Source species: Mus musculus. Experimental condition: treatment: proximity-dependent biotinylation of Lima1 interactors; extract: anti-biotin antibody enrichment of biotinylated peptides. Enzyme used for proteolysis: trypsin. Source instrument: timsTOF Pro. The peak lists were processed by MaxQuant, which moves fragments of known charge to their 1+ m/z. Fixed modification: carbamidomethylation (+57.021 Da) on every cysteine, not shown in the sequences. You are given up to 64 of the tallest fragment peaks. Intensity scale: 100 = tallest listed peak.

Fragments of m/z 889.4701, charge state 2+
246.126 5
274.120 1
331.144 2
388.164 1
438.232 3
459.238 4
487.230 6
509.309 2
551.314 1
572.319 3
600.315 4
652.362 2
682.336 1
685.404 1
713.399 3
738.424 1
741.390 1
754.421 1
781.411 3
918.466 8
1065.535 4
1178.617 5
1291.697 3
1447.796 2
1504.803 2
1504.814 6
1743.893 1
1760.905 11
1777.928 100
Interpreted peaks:
438.23  y3 +YQK
551.31  y4 +L
652.36  y5 +T
781.41  y6 +E
918.47  y7 +H
1065.54  y8 +F
1178.62  y9 +L
1291.70  y10 +I
1447.80  y12 +GV
1504.81  y13 +G
274.12  b2 +CI
331.14  b3 +G
388.16  b4 +G
487.23  b5 +V
600.32  b6 +I
713.40  b7 +L
246.13  a2
459.24  a5
572.32  a6
685.40  a7
1777.93  precursor
Putative peptide: CIGGVILFHETLYQK 0.99
Modified residues: only the fixed ones | Chemical formula: C82H128N20O22S | Intensity explained: 89% | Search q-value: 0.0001 | Neutral mass: 1776.926 Da | Cleavage: one end was not made by the enzyme | Residues whose order the peaks leave open: C1-I2, Y13-K15